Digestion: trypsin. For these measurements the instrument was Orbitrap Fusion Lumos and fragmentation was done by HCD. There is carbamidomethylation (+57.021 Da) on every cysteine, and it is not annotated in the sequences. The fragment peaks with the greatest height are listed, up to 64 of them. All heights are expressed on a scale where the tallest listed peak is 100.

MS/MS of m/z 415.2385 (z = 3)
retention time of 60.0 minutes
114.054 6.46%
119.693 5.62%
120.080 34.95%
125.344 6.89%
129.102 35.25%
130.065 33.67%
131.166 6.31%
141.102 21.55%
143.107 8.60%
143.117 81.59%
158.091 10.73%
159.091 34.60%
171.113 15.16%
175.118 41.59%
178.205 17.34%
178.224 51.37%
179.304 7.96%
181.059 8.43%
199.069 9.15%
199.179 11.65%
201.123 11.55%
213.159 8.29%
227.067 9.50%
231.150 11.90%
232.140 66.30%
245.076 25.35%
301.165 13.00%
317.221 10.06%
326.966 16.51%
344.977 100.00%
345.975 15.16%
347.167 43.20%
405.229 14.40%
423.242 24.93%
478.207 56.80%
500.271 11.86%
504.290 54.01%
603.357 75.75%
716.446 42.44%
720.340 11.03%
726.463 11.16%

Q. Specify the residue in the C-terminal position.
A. The residue is arginine (R).

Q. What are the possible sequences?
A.
#1 GIEDIIVSK(gg)R (99%)

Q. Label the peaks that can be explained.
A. 143.117 = a2, 603.357 = y4, 504.290 = y3, 716.446 = y5, 175.118 = y1, 171.113 = b2, 158.091 = y1-NH3